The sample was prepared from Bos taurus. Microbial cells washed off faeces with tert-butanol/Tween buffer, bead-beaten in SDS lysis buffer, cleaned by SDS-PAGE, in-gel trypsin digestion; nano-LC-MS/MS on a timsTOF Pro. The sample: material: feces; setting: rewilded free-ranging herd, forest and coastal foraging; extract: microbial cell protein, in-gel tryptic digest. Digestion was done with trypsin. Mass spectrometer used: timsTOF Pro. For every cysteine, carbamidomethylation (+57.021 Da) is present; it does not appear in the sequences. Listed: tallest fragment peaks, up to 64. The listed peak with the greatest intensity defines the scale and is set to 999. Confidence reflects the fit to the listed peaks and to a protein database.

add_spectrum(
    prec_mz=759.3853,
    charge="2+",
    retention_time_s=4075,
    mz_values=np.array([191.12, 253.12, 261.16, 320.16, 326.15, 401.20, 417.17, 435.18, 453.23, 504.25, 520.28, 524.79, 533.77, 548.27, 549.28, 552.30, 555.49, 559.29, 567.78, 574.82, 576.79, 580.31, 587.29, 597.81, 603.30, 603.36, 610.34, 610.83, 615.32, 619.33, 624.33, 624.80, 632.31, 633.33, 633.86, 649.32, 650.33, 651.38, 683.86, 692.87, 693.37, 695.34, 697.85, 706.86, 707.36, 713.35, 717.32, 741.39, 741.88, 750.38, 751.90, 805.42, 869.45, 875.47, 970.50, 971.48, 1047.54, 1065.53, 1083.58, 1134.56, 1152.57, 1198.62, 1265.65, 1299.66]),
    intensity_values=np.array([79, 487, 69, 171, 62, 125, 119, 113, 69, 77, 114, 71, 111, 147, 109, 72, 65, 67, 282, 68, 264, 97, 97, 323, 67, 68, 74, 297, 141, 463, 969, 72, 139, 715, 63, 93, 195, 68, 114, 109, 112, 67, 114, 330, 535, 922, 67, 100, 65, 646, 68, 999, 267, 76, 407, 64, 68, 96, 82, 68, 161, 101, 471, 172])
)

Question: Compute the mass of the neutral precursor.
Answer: 1516.756 Da, which is the difference m/z − 1.00728 multiplied by 2.

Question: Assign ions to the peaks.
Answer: b7 at 805.42, b11-18^2 at 624.33, y6 at 713.35, b11^2 at 633.33, p-18^2 at 750.38, b12^2 13C at 707.36, y2 at 253.12, b11 at 1265.65, y8 at 970.50, b12^2 at 706.86, b10-18^2 at 567.78, y7 at 869.45, b10^2 at 576.79, y11^2 at 650.33, y11 at 1299.66, b3 at 320.16, b10 at 1152.57, b5 at 548.27, b4-18 at 417.17, b12-18^2 at 697.85, a5 at 520.28, b4 at 435.18, y10 at 1198.62, b9 at 1065.53, b6 at 649.32, y9 at 1083.58, internal LF at 261.16, y4 at 453.23, b10-18 at 1134.56, y6-18 at 695.34

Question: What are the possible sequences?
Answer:
* AFTDLTRPYSLFS, probability 99%

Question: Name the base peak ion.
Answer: The identity of the m/z 805.42 peak is b7: the first 7 residues (AFTDLTR), charge 1+.

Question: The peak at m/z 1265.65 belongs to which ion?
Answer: m/z 1265.65 = b11; the first 11 residues (AFTDLTRPYSL), charge 1+.

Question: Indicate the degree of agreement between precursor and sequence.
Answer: Theoretical m/z 759.3854; mass error -0.1 ppm.